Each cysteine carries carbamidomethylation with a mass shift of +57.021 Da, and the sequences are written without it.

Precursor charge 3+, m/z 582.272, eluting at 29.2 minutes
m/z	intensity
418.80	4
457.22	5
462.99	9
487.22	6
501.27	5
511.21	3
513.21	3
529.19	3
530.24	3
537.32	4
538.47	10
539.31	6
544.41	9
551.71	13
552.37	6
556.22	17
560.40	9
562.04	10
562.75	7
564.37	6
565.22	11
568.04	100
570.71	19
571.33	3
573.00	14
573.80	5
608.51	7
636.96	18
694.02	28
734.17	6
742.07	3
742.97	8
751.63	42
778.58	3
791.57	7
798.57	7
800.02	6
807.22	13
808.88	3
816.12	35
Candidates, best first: {"[+43.0058]-AEDNGIEHRGQFSNK": "likely"}
Precursor neutral mass: 1743.794 Da
Identified fragments:
mz,ion
462.99,y12^3
487.22,y8^2
530.24,b5
544.41,y14^3
551.71,y9^2
562.04,b10^2
608.51,y10^2
636.96,y11^2
694.02,y12^2
751.63,y13^2
800.02,b14^2
816.12,y14^2

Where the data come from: The sample was obtained from Bacillus subtilis subsp. subtilis str. 168. Digestion enzyme: trypsin. These are CID spectra. Fragments were measured at unit resolution, so match them within 0.5 m/z.